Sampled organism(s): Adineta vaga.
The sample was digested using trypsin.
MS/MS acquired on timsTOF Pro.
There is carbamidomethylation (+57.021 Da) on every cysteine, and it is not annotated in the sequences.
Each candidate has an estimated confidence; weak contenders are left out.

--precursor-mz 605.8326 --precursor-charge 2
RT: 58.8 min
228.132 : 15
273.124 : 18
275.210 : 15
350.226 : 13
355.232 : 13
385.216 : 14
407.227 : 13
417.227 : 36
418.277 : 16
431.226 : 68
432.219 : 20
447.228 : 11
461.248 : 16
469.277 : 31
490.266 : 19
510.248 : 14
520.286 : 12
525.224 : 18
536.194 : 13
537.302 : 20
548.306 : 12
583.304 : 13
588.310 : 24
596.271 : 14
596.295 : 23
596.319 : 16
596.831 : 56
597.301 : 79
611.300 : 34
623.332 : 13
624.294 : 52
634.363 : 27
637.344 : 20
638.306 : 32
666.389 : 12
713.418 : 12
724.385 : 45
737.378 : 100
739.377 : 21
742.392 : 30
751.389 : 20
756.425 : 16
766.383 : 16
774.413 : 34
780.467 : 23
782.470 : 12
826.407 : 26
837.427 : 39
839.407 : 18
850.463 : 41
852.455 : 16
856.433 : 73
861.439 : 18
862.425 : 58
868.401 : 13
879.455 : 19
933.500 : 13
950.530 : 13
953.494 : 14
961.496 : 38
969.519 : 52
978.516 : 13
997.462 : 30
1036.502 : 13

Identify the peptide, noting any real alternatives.
QLLNCLHVIT, 99%

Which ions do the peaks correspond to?
856.43 y7
969.52 y8
355.23 b3
469.28 b4
742.39 b6
879.46 b7
978.52 b8
839.41 y7-NH3
611.30 b5-H2O
724.39 b6-H2O
861.44 b7-H2O
862.43 b7-NH3
431.23 b7-H2O^2+
961.50 b8-NH3
537.30 b9-H2O^2+
950.53 a8
596.83 prec-H2O^2+
510.25 int CLHV
525.22 int NCLH

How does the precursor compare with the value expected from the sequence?
A theoretical m/z of 605.8343 puts the error at -2.7 ppm.